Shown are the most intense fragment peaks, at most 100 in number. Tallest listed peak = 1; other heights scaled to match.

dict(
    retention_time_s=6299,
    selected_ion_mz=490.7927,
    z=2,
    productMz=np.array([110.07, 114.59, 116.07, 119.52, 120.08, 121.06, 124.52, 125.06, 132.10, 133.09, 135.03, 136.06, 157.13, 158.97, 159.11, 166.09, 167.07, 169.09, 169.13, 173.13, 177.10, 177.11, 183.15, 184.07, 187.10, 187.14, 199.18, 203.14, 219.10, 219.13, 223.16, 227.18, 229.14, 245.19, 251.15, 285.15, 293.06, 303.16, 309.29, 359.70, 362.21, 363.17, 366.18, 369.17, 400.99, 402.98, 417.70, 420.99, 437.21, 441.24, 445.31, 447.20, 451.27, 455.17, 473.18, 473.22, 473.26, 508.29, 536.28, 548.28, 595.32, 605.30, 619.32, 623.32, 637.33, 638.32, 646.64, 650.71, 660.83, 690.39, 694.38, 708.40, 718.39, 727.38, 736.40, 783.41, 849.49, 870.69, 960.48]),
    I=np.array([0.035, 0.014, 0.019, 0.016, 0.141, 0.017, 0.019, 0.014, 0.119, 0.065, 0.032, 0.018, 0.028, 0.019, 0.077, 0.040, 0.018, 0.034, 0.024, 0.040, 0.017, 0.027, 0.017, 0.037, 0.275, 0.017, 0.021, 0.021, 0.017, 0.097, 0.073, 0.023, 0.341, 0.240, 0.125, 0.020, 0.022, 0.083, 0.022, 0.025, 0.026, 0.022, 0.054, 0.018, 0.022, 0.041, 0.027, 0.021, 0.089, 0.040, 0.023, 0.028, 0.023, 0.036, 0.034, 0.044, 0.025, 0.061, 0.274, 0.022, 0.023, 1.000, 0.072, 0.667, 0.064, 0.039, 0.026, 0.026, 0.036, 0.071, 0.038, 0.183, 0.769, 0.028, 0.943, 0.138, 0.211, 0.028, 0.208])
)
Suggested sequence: HIDAVSLLL
Confidence: high
Modifications: none
Explained intensity: 64%
Backbone bonds with an ion: 7 of 8
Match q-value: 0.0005
Protein: Serine/threonine-protein phosphatase 6 regulatory ankyrin repeat subunit B (ANKRD44, Q8N8A2)
Protein's organism: Homo sapiens
Observed mass: 979.571 Da
Matched peaks:
132.10: y1
245.19: y2
251.15: b2
366.18: b3
437.21: b4
536.28: b5
623.32: b6
736.40: b7
849.49: b8
227.18: y2-H2O
605.30: b6-H2O
303.16: b6-H2O(2+)
718.39: b7-H2O
359.70: b7-H2O(2+)
223.16: a2
508.29: a5
595.32: a6
708.40: a7
110.07: imm(H)

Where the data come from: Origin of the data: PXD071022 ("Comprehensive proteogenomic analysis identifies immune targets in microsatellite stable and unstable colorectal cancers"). Material from Homo sapiens was analysed. Conditions of this sample: material: primary tumor tissue (colon); clinical group: gastrointestinal stromal tumor; extract: HLA class I peptides (W6/32 immunoprecipitation). The peptides were measured without protease digestion. Acquisition was done on Orbitrap Ascend.